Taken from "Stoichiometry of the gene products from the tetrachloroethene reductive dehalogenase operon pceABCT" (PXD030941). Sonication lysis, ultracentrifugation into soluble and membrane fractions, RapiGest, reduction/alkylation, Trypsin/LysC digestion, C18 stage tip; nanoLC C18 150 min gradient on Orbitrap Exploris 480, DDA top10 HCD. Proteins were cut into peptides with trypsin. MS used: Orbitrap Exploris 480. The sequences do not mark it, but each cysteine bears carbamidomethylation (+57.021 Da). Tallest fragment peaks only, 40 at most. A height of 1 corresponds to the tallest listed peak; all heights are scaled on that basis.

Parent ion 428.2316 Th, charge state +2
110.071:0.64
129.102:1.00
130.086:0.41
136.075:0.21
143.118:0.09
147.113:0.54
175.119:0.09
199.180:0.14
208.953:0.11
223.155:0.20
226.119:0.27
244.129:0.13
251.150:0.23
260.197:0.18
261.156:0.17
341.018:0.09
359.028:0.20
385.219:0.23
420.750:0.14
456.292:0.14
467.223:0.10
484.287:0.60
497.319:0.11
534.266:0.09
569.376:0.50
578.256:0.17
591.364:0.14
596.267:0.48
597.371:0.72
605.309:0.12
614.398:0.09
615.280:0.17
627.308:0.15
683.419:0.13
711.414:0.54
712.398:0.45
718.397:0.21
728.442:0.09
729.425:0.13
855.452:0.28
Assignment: HLDTEIK
Estimated confidence: 99%
Chemical formula: C37H62N10O13 | Monoisotopic mass: 854.4498 Da | Mass error: -1.3 ppm | Explained intensity: 44% | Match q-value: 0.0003 | Order not fixed by the main ion series: D3-T4
Annotated peaks: 147.113: y1, 260.197: y2, 605.309: y5, 718.397: y6, 251.150: b2, 467.223: b4, 596.267: b5, 129.102: y1-H2O, 130.086: y1-NH3, 578.256: b5-H2O, 223.155: a2, 855.452: precursor, 110.071: imm(H)